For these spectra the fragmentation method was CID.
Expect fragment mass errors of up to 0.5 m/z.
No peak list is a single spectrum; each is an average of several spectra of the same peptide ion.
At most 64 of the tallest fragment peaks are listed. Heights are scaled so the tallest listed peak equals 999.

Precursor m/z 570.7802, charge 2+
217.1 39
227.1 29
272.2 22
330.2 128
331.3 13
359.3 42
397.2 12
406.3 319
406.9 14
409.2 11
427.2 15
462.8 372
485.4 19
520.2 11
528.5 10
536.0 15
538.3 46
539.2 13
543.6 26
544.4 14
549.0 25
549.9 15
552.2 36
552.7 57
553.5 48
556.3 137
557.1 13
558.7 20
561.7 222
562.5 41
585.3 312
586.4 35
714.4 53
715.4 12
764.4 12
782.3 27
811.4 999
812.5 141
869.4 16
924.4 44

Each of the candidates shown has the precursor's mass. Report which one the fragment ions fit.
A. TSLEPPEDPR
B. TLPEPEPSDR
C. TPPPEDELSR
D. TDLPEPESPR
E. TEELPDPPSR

D fits best. Number of matched b and y ions: 4 for A, 3 for B, 1 for C, 15 for D and 3 for E.

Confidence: 0.99
Peak assignments:
ion	m/z
y2+	272.2
y3+	359.3
y5+	585.3
y6+	714.4
y7+	811.4
y7++	406.3
y8+	924.4
y8++	462.8
b2+	217.1
b3+	330.2
b5+	556.3
b7+	782.3
b8+	869.4
b5-H2O+	538.3
precursor-H2O++	561.7
b5-H2O+ M+1	539.2
y5+ M+1	586.4
y6+ M+1	715.4
y7+ M+1	812.5